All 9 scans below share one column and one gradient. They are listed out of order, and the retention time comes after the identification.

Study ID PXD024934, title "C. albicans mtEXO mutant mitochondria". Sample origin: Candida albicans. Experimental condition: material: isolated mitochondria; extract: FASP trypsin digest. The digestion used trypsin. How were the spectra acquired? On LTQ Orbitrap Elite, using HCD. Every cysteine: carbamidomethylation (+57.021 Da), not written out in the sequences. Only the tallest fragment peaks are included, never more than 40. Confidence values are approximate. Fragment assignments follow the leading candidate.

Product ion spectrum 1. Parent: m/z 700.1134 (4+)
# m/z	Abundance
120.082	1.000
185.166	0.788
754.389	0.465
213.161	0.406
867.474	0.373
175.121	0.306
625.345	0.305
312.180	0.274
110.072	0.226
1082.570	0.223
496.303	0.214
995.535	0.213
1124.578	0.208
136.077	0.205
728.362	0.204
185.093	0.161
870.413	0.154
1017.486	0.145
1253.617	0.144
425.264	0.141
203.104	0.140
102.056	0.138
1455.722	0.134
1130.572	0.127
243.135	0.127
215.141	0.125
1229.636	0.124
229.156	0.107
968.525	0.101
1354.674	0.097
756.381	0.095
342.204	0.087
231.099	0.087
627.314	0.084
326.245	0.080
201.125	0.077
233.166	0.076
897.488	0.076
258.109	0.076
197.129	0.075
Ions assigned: 102.056 imm. E, 110.072 imm. H, 120.082 imm. F, 136.077 imm. Y, 175.121 y1, 185.093 int TT-18, 185.166 a2, 197.129 int IT-18, 203.104 int TT, 213.161 b2, 215.141 int IT, 231.099 int TE, 243.135 int LE, 258.109 int EQ, 312.180 y2, 342.204 b3, 425.264 y3, 496.303 y4, 625.345 y5, 627.314 y10(2+), 728.362 y12(2+), 754.389 y6, 867.474 y7, 897.488 b8, 968.525 b9, 995.535 y8, 1082.570 b10, 1124.578 y9, 1229.636 b11, 1253.617 y10, 1354.674 y11, 1455.722 y12
Candidate: VLELYHAAANFITTEEQLEEAIHR
How sure: confident, 99%
RT: 158.9 min

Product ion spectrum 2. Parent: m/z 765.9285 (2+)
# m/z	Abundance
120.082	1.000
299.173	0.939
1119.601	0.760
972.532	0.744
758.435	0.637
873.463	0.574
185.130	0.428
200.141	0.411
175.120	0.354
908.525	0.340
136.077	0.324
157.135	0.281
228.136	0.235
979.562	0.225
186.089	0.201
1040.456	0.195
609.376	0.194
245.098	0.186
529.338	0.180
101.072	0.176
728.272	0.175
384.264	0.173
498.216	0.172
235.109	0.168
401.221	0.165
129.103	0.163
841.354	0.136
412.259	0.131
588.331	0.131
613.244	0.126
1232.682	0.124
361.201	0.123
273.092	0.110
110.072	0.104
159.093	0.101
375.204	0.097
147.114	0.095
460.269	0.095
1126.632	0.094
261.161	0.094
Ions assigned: 101.072 imm. Q, 120.082 imm. F, 157.135 a2, 159.093 imm. W, 175.120 y1, 185.130 b2, 186.089 int AN, 200.141 int NL-28, 228.136 int NL, 261.161 int LF, 299.173 b3, 361.201 y2, 375.204 int NLF, 384.264 a4, 412.259 b4, 460.269 y3, 588.331 y4, 758.435 y6, 873.463 y7, 972.532 y8, 1119.601 y9, 1232.682 y10
Candidate: LANLFVDGIQVWR
How sure: confident, 99%
RT: 144.1 min

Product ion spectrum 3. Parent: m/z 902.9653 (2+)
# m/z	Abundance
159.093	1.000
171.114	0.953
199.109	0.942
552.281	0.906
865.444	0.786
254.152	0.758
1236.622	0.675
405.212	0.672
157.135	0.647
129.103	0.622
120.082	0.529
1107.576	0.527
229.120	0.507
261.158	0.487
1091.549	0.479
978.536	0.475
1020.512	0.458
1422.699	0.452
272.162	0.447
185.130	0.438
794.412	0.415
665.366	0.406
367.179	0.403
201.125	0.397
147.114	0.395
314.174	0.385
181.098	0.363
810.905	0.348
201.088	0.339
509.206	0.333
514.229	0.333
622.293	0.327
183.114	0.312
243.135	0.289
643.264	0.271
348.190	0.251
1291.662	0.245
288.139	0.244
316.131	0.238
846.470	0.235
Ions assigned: 120.082 imm. F, 129.103 y1-18, 147.114 y1, 157.135 a2, 159.093 imm. W, 171.114 int PT-28, 181.098 int PT-18, 185.130 b2, 199.109 int PT, 201.088 int AE, 243.135 int EL, 261.158 y2, 288.139 int TW, 314.174 int ELA, 316.131 int WE, 348.190 y3, 405.212 y4, 552.281 y5, 665.366 y6, 794.412 y7, 810.905 y14(2+), 865.444 y8, 978.536 y9, 1107.576 y10, 1236.622 y11, 1422.699 y12
Candidate: LAPTWEELAEIFGSNK
How sure: confident, 99%
RT: 164.9 min

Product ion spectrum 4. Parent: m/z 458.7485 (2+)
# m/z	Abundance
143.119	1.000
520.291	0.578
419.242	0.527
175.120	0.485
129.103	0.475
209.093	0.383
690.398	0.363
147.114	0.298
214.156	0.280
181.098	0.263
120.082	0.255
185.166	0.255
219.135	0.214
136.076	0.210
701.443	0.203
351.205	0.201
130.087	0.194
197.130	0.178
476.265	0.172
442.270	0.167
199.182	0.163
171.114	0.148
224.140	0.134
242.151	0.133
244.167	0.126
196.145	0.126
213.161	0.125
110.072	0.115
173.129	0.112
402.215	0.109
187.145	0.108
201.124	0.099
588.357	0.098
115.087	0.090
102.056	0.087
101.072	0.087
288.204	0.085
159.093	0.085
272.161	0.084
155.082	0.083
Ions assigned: 102.056 a1, 120.082 imm. F, 175.120 y1, 209.093 b2-18, 272.161 int GIT, 402.215 y3-17, 419.242 y3, 520.291 y4, 690.398 y6
Candidate: EPGITPFR
How sure: probable, 95%
RT: 57.9 min

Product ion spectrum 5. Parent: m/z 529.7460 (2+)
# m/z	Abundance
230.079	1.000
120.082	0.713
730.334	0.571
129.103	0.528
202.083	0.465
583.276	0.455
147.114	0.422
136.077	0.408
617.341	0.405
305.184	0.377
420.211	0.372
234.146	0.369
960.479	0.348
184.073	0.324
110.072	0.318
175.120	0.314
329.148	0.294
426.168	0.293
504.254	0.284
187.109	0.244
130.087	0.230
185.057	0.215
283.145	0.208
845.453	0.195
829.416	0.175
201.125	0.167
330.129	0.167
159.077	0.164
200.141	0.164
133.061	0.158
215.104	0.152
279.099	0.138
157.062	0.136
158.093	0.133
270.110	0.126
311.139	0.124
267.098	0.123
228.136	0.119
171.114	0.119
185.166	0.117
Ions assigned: 120.082 imm. F, 129.103 y1-18, 130.087 y1-17, 136.077 imm. Y, 147.114 y1, 159.077 int AS, 187.109 int DV-28, 202.083 a2, 215.104 int DV, 230.079 b2, 234.146 y2, 279.099 int YD, 305.184 y3, 311.139 b3-18, 329.148 b3, 420.211 y4, 426.168 int FYD, 583.276 y5, 829.416 y7
Candidate: NDVFYDASK
How sure: confident, 99%
RT: 47.4 min

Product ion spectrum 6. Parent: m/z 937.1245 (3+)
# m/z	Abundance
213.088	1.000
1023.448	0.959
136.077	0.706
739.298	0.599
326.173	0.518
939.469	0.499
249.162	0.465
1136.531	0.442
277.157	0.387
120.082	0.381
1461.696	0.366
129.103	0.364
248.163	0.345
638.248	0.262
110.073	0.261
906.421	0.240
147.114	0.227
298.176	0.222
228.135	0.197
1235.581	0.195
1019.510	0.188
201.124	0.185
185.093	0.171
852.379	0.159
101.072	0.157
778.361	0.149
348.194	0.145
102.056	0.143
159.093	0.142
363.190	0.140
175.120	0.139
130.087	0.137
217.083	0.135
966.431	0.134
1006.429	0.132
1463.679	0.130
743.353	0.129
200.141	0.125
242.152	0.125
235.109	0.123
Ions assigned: 101.072 imm. Q, 129.103 y1-18, 130.087 y1-17, 136.077 imm. Y, 147.114 y1, 185.093 int PD-28, 200.141 int VQ-28, 213.088 int PD, 217.083 int TD, 228.135 int VQ, 235.109 int YA, 242.152 int QL, 248.163 y2, 249.162 a2, 277.157 b2, 326.173 int DLP, 348.194 b3, 363.190 y3, 638.248 y5, 739.298 y6, 778.361 b7, 852.379 y7, 906.421 b8, 966.431 y8, 1006.429 y9-17, 1019.510 b9, 1023.448 y9, 1136.531 y10, 1235.581 b11, 1461.696 y13
Candidate: IYATDDVQLTDLPDILGNITCDDTK
How sure: confident, 99%
RT: 165.5 min

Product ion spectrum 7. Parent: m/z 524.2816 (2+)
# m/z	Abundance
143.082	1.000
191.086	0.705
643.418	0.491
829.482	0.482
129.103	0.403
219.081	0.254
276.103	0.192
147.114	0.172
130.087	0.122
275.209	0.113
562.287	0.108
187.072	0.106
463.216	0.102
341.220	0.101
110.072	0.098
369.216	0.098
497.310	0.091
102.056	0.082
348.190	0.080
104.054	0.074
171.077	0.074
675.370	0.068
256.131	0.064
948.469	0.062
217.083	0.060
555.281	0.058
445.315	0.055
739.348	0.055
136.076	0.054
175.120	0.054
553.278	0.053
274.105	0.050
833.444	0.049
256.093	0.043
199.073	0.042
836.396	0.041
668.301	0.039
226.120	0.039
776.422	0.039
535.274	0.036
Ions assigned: 102.056 imm. E, 104.054 imm. M, 129.103 y1-18, 130.087 y1-17, 147.114 y1, 187.072 int GE, 191.086 a2, 219.081 b2, 256.131 int PTG, 275.209 y2, 276.103 b3, 369.216 int PTGL, 445.315 y4, 497.310 int PTGLK, 643.418 y6, 829.482 y8
Candidate: SMGEPTGLKK
How sure: confident, 99%
RT: 25.2 min

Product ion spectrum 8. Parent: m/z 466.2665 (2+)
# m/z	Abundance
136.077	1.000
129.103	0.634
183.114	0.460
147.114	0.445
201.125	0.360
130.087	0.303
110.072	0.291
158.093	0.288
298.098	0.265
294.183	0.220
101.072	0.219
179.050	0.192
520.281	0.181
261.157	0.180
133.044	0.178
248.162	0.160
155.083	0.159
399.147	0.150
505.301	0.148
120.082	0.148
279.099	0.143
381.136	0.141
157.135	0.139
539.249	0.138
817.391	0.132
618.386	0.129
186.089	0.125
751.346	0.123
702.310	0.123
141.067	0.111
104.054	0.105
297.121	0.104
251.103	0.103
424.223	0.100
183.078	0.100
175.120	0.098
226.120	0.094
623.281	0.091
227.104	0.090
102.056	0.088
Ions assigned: 101.072 imm. Q, 129.103 y1-18, 130.087 y1-17, 147.114 y1, 158.093 a2, 186.089 b2, 248.162 y2, 297.121 b3-17, 505.301 y5, 618.386 y6
Candidate: NAQLASVTK
How sure: confident, 99%
RT: 28.2 min

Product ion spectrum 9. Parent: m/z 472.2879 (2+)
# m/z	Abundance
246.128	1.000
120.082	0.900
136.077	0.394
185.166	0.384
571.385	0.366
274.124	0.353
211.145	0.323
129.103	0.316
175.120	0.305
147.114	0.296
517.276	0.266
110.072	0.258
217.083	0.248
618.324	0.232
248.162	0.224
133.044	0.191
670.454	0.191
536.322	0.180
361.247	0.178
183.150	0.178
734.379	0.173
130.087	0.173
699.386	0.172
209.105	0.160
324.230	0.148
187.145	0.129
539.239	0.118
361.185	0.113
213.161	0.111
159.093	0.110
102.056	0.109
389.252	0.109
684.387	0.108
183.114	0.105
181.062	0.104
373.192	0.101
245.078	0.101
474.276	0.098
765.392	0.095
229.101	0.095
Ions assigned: 129.103 y1-18, 130.087 y1-17, 133.044 a1, 147.114 y1, 246.128 a2, 248.162 y2, 274.124 b2, 324.230 int PII, 361.247 y3, 373.192 b3, 571.385 y5, 670.454 y6
Candidate: CLVPIITK
How sure: confident, 99%
RT: 76.0 min